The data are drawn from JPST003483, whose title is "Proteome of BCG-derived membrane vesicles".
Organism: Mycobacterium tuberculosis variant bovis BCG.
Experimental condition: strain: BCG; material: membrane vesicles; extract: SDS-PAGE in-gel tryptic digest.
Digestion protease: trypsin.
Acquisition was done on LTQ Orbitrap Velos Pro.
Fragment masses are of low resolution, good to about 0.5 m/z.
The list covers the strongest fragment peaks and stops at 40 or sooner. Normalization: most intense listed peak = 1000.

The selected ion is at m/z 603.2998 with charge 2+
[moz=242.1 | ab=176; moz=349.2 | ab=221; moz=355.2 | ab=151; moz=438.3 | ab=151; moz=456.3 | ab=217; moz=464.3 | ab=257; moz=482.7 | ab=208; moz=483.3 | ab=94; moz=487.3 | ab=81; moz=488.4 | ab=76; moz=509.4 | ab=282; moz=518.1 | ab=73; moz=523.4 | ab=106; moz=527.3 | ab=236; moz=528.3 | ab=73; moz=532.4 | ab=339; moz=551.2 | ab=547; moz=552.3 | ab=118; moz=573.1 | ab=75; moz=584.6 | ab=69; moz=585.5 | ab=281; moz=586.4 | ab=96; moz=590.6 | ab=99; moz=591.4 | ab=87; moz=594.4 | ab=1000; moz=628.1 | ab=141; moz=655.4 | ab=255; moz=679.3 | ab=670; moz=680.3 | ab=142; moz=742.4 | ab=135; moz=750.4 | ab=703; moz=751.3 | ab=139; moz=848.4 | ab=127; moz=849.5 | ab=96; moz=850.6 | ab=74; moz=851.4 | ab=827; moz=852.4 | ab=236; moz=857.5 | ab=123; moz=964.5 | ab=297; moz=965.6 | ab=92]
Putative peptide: AAVLTAQSDC(+71.04)R [0.75]
Peak annotations: b3 242.1, y2 349.2, b4 355.2, b5-H2O 438.3, b5 456.3, y3 464.3, y8++ 482.7, b6-H2O 509.4, y9-H2O++ 523.4, b6 527.3, b6 isotope 528.3, y9++ 532.4, y4 551.2, y4 isotope 552.3, precursor-H2O++ 594.4, b7 655.4, y5 679.3, y5 isotope 680.3, b8 742.4, y6 750.4, y6 isotope 751.3, y7 851.4, y7 isotope 852.4, b9 857.5, y8 964.5, y8 isotope 965.6